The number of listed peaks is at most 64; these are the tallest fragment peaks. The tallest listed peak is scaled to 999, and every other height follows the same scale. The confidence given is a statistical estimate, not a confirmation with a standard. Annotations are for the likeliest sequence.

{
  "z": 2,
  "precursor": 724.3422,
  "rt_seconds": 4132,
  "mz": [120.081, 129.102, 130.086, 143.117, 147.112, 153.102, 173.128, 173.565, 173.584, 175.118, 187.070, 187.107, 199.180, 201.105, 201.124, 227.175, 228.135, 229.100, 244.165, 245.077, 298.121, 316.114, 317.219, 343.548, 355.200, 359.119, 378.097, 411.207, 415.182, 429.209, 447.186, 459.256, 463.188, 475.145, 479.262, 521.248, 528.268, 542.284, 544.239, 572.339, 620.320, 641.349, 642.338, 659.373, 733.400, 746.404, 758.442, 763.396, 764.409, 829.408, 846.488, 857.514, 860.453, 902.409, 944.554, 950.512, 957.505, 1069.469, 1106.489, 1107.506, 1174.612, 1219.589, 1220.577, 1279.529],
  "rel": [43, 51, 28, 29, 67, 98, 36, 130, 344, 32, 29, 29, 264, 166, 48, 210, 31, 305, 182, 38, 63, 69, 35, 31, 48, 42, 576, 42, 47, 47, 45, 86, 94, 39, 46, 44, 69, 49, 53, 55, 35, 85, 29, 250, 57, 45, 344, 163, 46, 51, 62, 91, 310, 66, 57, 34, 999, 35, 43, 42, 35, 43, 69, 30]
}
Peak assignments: y1 (147.112), y3 (317.219), y7 (763.396), y8 (860.453), y9 (957.505), y9^2 (479.262), y11 (1219.589), b2 (229.100), b3 (378.097), y1-H2O (129.102), y1-NH3 (130.086), y2-NH3 (187.107), a2 (201.105), int(AD) (187.070), int(PYAD) (447.186), int(PPYAD) (544.239)
Assignment: PMC(mmts)IPPPYADLGK
Posterior probability: 0.99
Mods: methylthio (MMTS) blocking on C3
Formula: C65H102N14O17S3
Intensity explained: 44%
Cleavages seen: 7 of 12
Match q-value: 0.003
Protein match: Non-selective voltage-gated ion channel VDAC2 (Vdac2, Q60930)
Protein positions: 12-24
Protein's organism: Mus musculus
Residues the ladder does not order: P1-M2, P7-D10, L11-G12

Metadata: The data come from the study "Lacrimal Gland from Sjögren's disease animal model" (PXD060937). The sample under study is from Mus musculus. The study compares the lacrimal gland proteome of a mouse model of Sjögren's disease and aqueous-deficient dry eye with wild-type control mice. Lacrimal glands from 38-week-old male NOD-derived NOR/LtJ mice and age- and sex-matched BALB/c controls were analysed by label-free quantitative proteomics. Conditions of this sample: material: lacrimal gland; strain: NOR/LtJ (NOD-derived); health: Sjögren's disease model (dry eye); time: 38 weeks of age; extract: urea lysate, S-Trap tryptic digest. Enzymatic digestion was performed using trypsin. Setup: Orbitrap Fusion ETD, HCD.